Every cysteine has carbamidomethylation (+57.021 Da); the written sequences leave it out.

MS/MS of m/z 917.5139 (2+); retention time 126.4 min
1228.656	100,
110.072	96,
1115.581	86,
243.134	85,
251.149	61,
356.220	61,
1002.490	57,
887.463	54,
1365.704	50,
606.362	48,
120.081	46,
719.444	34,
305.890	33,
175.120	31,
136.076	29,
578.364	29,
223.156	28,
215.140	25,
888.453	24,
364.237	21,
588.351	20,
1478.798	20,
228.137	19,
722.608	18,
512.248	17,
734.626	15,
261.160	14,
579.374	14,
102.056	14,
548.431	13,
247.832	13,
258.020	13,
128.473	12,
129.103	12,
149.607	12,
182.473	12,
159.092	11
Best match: ELLLHLIDYLVSSYR
Probability: 99%
Chemical formula: C86H136N20O24 | Calculated monoisotopic mass: 1833.0036 Da | Bond coverage: 9 of 14 | From protein: Carboxypeptidase M (Cpm, Q80V42) | Position in protein: 91-105 | Observed mass: 1833.013 Da | Residues the ladder does not order: E1-L2, Y9-V11, S12-Y14
Fragment assignments:
  175.120 y1+
  512.248 y4+
  887.463 y7+
  1002.490 y8+
  1115.581 y9+
  1228.656 y10+
  1365.704 y11+
  1478.798 y12+
  243.134 b2+
  356.220 b3+
  606.362 b5+
  719.444 b6+
  588.351 b5-H2O+
  102.056 a1+
  215.140 a2+
  578.364 a5+
  223.156 internal-LH-CO
  251.149 internal-LH
  364.237 internal-LLH
  110.072 immonium H
  136.076 immonium Y

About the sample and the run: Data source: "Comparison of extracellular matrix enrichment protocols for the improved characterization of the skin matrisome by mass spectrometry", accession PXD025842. The sample analysed here came from Mus musculus. Experimental condition: material: back skin; extract: enzymatic decellularization (phospholipase A2). Protease for the digest: trypsin. Spectra from Q Exactive HF.